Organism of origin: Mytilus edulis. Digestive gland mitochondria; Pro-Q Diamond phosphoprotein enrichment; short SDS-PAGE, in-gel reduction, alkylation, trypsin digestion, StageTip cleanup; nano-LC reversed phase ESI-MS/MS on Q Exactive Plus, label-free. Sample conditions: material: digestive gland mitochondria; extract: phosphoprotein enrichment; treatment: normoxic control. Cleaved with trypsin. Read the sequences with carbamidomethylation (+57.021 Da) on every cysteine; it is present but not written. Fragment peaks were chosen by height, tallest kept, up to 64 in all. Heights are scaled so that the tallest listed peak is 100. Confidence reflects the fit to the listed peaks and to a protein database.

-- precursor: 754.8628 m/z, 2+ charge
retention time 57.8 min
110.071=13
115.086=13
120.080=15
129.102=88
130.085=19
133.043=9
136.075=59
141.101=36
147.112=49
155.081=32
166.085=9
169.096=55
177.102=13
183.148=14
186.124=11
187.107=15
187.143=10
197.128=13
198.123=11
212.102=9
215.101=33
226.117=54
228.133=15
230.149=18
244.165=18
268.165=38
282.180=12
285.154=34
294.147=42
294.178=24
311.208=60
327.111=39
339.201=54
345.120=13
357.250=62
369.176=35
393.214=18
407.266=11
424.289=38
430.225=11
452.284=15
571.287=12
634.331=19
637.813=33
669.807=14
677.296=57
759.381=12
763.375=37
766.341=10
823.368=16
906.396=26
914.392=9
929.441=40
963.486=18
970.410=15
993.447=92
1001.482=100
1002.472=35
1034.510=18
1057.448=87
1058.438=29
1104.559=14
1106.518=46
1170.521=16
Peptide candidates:
- LGPALSM[Oxidation]GNCVVM[Oxidation]K | very strong
Mods: oxidation on M7 and oxidation on M13; Chemical formula: C62H109N17O20S3; Error: -5.7 ppm; Intensity explained: 42%; Bond coverage: 9 of 13; From protein: aldehyde dehydrogenase (NAD(+)) (MEDL_37064, A0A8S3T4E0); Residues: 199-212
Interpreted peaks:
147.112	y1
294.147	y2
393.214	y3
823.368	y7
970.410	y8
1057.448	y9
1170.521	y10
669.807	y12 2+
268.165	b3
339.201	b4
452.284	b5
129.102	y1-H2O
130.085	y1-NH3
230.149	y2-CH4SO
759.381	y7-CH4SO
993.447	y9-CH4SO
637.813	y12-CH4SO 2+
311.208	a4
424.289	a5
226.117	int. GPA
282.180	int. PAL
133.043	C(cam) immonium